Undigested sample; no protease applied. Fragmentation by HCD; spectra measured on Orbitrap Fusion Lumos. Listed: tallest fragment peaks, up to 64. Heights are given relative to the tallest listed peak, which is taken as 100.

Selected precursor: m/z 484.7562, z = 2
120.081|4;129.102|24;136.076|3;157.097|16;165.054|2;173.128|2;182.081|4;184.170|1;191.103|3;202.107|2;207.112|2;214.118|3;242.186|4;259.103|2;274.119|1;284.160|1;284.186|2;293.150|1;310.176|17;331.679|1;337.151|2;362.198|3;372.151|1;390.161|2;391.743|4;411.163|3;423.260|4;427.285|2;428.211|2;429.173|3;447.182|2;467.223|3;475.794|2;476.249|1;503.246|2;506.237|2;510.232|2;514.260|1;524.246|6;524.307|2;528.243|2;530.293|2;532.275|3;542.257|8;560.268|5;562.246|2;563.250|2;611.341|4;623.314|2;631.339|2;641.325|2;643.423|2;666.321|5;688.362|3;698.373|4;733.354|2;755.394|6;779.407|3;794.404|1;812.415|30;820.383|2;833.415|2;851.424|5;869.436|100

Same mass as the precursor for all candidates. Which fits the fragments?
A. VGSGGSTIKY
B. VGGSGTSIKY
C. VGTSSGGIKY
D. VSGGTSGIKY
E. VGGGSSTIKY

E
Matches among the b and y ions: 8 for A, 9 for B, 6 for C, 5 for D and 11 for E.

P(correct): 99%
Interpreted peaks: 129.10 a2; 136.08 imm(Y); 157.10 b2; 182.08 y1; 214.12 b3; 242.19 int(IK); 259.10 int(GGGS); 293.15 y2-NH3; 310.18 y2; 423.26 y3; 524.31 y4; 528.24 b7-H2O; 611.34 y5; 641.33 b8-H2O; 698.37 y6; 755.39 y7; 794.40 y8-H2O; 812.42 y8; 851.42 y9-H2O; 869.44 y9